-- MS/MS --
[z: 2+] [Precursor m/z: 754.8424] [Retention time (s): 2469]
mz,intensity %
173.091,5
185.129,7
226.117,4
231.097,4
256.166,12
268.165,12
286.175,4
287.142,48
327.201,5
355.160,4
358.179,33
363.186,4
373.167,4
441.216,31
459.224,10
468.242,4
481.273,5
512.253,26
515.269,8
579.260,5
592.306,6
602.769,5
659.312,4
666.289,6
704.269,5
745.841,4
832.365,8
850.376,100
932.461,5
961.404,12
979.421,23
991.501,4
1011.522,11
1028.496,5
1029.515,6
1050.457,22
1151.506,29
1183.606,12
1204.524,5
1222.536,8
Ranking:
* [+42.0106]-MLATAEPSSSETDK (0.99)
Modifications: acetylation on the N-terminus
Calculated mass: 1507.6712 Da
Error: -0.6 ppm
Protein match: Zinc finger protein 414 (ZNF414, Q96IQ9)
Position in protein: 12-25
Protein's organism: Homo sapiens
Order taken from the database: M1-L2, P7-S8, S10-E11, T12-K14
Labelled peaks: int(AT) 173.091, int(LA) 185.129, int(ET) 231.097, int(LAT-H2O) 268.165, int(LAT) 286.175, b2 287.142, b3 358.179, y3 363.186, b4-H2O 441.216, b4 459.224, b5-H2O 512.253, y5 579.260, y12-H2O^2 602.769, b6 659.312, y6 666.289, p-H2O^2 745.841, y8-H2O 832.365, y8 850.376, y9-H2O 961.404, y9 979.421, y10 1050.457, y11 1151.506, y12-H2O 1204.524, y12 1222.536

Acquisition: Sample species: Homo sapiens. Fragmentation | HCD.